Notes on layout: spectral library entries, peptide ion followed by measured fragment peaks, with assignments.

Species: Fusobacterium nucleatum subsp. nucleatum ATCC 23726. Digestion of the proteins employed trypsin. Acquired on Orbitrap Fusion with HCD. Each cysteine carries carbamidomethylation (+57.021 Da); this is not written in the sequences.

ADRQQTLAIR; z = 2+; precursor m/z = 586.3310
112.087		3 <imm R-NH3>
115.087		4
116.071		2
156.113		2
157.109		2 <y1-H2O>
157.134		3 <internal LA-CO>
158.093		8 <y1-NH3>
159.077		2 <a2>
173.452		3
175.119		50 <y1>
185.129		2 <internal LA>
185.165		2
187.072		3 <b2>
197.129		5
201.087		4
213.160		4
228.135		3
246.182		5
255.109		3
269.125		3
271.177		9 <y2-NH3>
284.197		2
287.135		3
288.203		4 <y2>
299.172		2
326.146		3 <b3-NH3>
340.162		2 <internal QQT-H2O>
342.204		6
343.173		7 <b3>
350.673		2 <b6^2>
358.173		13 <internal QQT>
359.241		6 <y3>
361.209		3
398.209		2 <b7-H2O^2>
454.278		3
455.262		4
472.288		100
472.322		4 <y4>
476.273		2
484.786		9 <y8-NH3^2>
493.299		35 <y8^2>
542.300		3 <y9-NH3^2>
546.817		4
564.318		3
569.342		4
570.326		5
573.372		9 <y5>
577.326		4 <prec-H2O^2>
577.819		5 <prec-NH3^2>
599.290		2 <b5>
684.407		2 <y6-NH3>
700.338		5 <b6>
701.430		10 <y6>
785.427		3 <a7>
811.479		2 <y7-H2O>
812.463		4 <y7-NH3>
813.423		6 <b7>
829.489		12 <y7>
856.463		5 <a8>
884.458		18 <b8>
968.562		2 <y8-NH3>
969.547		10 <a9>
997.541		6 <b9>
1015.554		2
Certainty: high

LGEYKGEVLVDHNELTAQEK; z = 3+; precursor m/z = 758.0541
171.113		65 <b2>
173.451		23
187.071		35 <internal GE>
201.123		15
240.134		29
252.110		13 <internal HN>
253.094		20 <internal DH>
258.145		66 <y2-H2O>
265.119		18
272.161		13 <a3>
276.156		49 <y2>
286.140		39 <internal GEV>
292.166		48 <internal YK>
300.156		100 <b3>
350.135		17 <internal GEY>
367.128		12
386.205		20 <y3-H2O>
387.188		38 <y3-NH3>
399.225		21 <internal GEVL>
404.215		14 <y3>
414.236		12 <internal KGEV>
435.225		24 <a4>
463.221		21 <b4>
475.253		37 <y4>
496.180		14 <internal DHNE>
527.322		12
533.294		16
535.269		38 <y9^2>
576.301		51 <y5>
591.316		12 <b5>
592.783		15 <y10^2>
642.319		13 <y11^2>
648.336		12 <b6>
689.386		37 <y6>
692.302		12
698.858		12 <y12^2>
708.336		13
720.364		12 <y19^3>
727.871		17 <b13^2>
748.393		12 <y13^2>
777.382		26 <b7>
792.392		37 <b14^2>
818.430		37 <y7>
832.920		18 <y15-NH3^2>
838.399		27
841.427		42 <y15^2>
876.452		56 <b8>
890.457		22 <b16-H2O^2>
905.475		24 <y16^2>
915.450		13 <y8-NH3>
918.520		13
932.474		66 <y8>
946.516		19
967.443		16
989.536		32 <b9>
993.471		15
1069.534		34 <y9>
1088.600		16 <b10>
1106.553		14
1167.541		16 <y10-NH3>
1184.562		38 <y10>
1203.629		37 <b11>
1283.631		25 <y11>
1396.719		14 <y12>
Certainty: high